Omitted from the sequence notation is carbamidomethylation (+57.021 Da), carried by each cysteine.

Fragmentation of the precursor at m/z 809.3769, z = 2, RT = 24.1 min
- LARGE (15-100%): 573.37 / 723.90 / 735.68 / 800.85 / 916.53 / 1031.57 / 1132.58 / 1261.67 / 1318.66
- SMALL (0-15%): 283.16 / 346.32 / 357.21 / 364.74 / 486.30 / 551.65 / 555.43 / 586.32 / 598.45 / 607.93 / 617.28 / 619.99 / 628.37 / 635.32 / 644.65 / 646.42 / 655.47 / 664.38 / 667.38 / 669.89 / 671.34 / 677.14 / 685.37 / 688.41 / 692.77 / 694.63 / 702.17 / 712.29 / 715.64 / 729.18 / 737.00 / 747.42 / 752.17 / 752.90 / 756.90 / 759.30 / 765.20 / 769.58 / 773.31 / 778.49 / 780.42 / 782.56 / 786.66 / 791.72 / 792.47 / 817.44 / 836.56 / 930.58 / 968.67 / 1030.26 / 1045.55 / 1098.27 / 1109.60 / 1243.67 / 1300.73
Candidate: NGKGETDDIDNLGNR
Assignment confidence: 99%
Chemical formula: C63H104N22O28 | Calculated mass: 1616.7390 Da | Share of listed intensity explained: 57% | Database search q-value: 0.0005 | Residues the ladder does not order: N1-G2, N11-L12, G13-R15
Annotated peaks:
1318.66 y12+
800.85 precursor-H2O++
1132.58 y10+
723.90 y13++
1261.67 y11+
573.37 y5+
1031.57 y9+
916.53 y8+
688.41 y6+
1300.73 y12-H2O+
283.16 b3-NH3+
486.30 b5+
1045.55 b10+
671.34 y6-NH3+
685.37 b7-NH3+
1243.67 y11-H2O+
817.44 b8+
346.32 y3+
357.21 b4+
555.43 y5-H2O+
930.58 b9+

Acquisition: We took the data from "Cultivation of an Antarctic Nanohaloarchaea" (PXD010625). Recorded for this sample: run type: fraction series; organism: Candidatus Nanohaloarchaeum antarcticus with Halorubrum lacusprofundi (enrichment co-culture); material: cells (whole cell protein extract); extract: SDS-PAGE gel slice, in-gel trypsin digest; fraction: gel slice 175-315 kDa. Enzymatic digestion was performed using trypsin. Acquired on Orbitrap Fusion Lumos. Fragment masses are of low resolution, good to about 0.5 m/z.